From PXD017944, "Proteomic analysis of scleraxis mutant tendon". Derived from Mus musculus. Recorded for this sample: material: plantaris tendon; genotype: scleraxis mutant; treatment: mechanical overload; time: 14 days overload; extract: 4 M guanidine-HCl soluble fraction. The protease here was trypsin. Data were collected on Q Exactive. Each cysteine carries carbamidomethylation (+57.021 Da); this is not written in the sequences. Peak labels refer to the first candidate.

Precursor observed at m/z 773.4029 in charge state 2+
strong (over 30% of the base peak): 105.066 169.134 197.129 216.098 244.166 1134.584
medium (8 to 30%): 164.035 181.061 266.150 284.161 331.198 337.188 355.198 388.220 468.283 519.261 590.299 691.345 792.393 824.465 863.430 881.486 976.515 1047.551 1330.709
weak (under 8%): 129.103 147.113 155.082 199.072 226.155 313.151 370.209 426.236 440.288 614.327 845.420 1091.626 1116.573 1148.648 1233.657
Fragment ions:
| m/z | ion |
|---|---|
| 129.103 | y1-H2O+ |
| 147.113 | y1+ |
| 169.134 | int. PV-CO |
| 197.129 | int. PV |
| 199.072 | b2-NH3+ |
| 216.098 | b2+ |
| 226.155 | y2-H2O+ |
| 244.166 | y2+ |
| 266.150 | int. PVS-H2O |
| 284.161 | int. PVS |
| 313.151 | b3+ |
| 331.198 | y3+ |
| 355.198 | int. PVSA |
| 370.209 | y4-H2O+ |
| 388.220 | y4+ |
| 468.283 | int. PVSAI |
| 519.261 | y5+ |
| 590.299 | y6+ |
| 691.345 | y7+ |
| 792.393 | y8+ |
| 845.420 | y9-H2O+ |
| 863.430 | y9+ |
| 976.515 | y10+ |
| 1047.551 | y11+ |
| 1116.573 | y12-H2O+ |
| 1134.584 | y12+ |
| 1233.657 | y13+ |
| 1330.709 | y14+ |
Interpretation: SQPVSAIATTAMGSPK 0.99
PTMs: none; Chemical formula: C65H112N18O23S; Precursor error: +2.8 ppm; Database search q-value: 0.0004; From protein: Tenascin (Tnc, Q80YX1)